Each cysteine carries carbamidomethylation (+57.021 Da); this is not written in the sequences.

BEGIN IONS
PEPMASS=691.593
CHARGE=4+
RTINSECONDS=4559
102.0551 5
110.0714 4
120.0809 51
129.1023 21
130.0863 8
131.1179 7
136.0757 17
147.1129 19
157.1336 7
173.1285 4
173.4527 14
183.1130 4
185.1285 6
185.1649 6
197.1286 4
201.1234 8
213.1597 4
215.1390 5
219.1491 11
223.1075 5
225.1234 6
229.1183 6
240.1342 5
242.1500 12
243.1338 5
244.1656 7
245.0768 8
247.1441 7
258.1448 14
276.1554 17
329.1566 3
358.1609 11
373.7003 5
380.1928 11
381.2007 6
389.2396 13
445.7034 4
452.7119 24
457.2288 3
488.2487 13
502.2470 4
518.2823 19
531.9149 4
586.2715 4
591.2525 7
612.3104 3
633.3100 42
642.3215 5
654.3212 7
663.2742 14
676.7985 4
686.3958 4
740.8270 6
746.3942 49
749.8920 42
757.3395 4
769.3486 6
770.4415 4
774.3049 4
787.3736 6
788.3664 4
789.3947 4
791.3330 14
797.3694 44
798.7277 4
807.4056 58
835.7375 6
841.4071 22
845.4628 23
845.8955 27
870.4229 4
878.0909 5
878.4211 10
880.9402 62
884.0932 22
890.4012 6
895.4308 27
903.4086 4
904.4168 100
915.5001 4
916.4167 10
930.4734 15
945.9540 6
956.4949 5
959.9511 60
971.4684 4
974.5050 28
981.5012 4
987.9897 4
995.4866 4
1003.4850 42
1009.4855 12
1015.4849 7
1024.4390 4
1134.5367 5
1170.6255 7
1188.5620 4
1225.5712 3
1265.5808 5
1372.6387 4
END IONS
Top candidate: IQERDFDVFDGRDPVEVLDEIEK - 99%
PTMs: none
Theoretical neutral mass: 2762.3399 Da
Share of listed intensity explained: 78%
Cleavages seen: 18 of 22
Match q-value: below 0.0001
Taxon: Sulfurospirillum multivorans
Order not shown by the fragments: E3-D5, G11-D13
What each peak is: {"147.1129": "y1", "276.1554": "y2", "389.2396": "y3", "518.2823": "y4", "633.3100": "y5", "746.3942": "y6", "373.7003": "y6 2+", "845.4628": "y7", "974.5050": "y8", "1170.6255": "y10", "749.8920": "y13 2+", "807.4056": "y14 2+", "880.9402": "y15 2+", "930.4734": "y16 2+", "987.9897": "y17 2+", "841.4071": "y21 3+", "884.0932": "y22 3+", "242.1500": "b2", "642.3215": "b5", "789.3947": "b6", "904.4168": "b7", "452.7119": "b7 2+", "1003.4850": "b8", "502.2470": "b8 2+", "1265.5808": "b10", "797.3694": "b13 2+", "531.9149": "b13 3+", "845.8955": "b14 2+", "895.4308": "b15 2+", "959.9511": "b16 2+", "1009.4855": "b17 2+", "129.1023": "y1-H2O", "130.0863": "y1-NH3", "258.1448": "y2-H2O", "956.4949": "y8-H2O", "1188.5620": "y20-NH3 2+", "225.1234": "b2-NH3", "788.3664": "b13-H2O 2+", "185.1649": "int(VL-CO)", "197.1286": "int(PV)", "201.1234": "int(VE-CO)", "213.1597": "int(VL)", "215.1390": "int(EI-CO)", "219.1491": "int(VF-CO)", "229.1183": "int(VE)", "243.1338": "int(EI)", "245.0768": "int(DE)", "247.1441": "int(VF)", "329.1566": "int(DGR)", "358.1609": "int(LDE)", "457.2288": "int(EVLD)", "102.0551": "immonium E", "120.0809": "immonium F"}

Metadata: Species in the dataset: Sulfurospirillum multivorans and Sulfurospirillum cavolei NBRC 109482. Sample details: material: cells; extract: crude extract, short SDS gel cleanup. Proteins were proteolysed with trypsin. The instrument was Orbitrap Fusion, and the fragmentation method was HCD.